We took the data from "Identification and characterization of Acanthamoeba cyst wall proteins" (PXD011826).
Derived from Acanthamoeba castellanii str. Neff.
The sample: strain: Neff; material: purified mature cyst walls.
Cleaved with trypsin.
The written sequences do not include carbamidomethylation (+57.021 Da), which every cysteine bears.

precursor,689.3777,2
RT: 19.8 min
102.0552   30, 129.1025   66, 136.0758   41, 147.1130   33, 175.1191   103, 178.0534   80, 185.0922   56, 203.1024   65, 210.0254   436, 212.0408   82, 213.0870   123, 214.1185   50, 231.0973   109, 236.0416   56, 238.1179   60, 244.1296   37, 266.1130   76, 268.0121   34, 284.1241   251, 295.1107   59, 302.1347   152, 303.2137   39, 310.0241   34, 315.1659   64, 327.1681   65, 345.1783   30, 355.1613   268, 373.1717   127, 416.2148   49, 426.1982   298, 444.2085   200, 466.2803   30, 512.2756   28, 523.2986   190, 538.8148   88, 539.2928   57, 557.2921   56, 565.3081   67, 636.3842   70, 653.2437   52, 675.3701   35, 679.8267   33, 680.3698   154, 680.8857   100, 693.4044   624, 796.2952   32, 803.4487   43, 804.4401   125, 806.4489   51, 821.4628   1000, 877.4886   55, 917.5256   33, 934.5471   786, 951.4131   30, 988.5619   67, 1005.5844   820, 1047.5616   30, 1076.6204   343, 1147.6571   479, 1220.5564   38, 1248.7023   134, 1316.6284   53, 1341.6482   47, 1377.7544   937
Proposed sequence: ETAAAIQGLGYRK
Match probability: 99%
Mods: none; Chemical formula: C60H100N18O19; Calculated monoisotopic mass: 1376.7412 Da; Matched intensity: 81%; Order taken from the database: none
Ions assigned: 102.0552 -> a(1); 129.1025 -> y(1)-H2O; 136.0758 -> imm Y; 147.1130 -> y(1); 203.1024 -> a(2); 213.0870 -> b(2)-H2O; 214.1185 -> internal-AAA; 231.0973 -> b(2); 244.1296 -> internal-TAA; 284.1241 -> b(3)-H2O; 302.1347 -> b(3); 303.2137 -> y(2); 315.1659 -> internal-TAAA; 345.1783 -> a(4); 355.1613 -> b(4)-H2O; 373.1717 -> b(4); 416.2148 -> a(5); 426.1982 -> b(5)-H2O; 444.2085 -> b(5); 466.2803 -> y(3); 523.2986 -> y(4); 538.8148 -> y(10)²⁺; 557.2921 -> b(6); 636.3842 -> y(5); 680.3698 -> precursor-H2O²⁺; 693.4044 -> y(6); 804.4401 -> y(7)-NH3; 821.4628 -> y(7); 917.5256 -> y(8)-NH3; 934.5471 -> y(8); 988.5619 -> y(9)-NH3; 1005.5844 -> y(9); 1076.6204 -> y(10); 1147.6571 -> y(11); 1248.7023 -> y(12); 1377.7544 -> precursor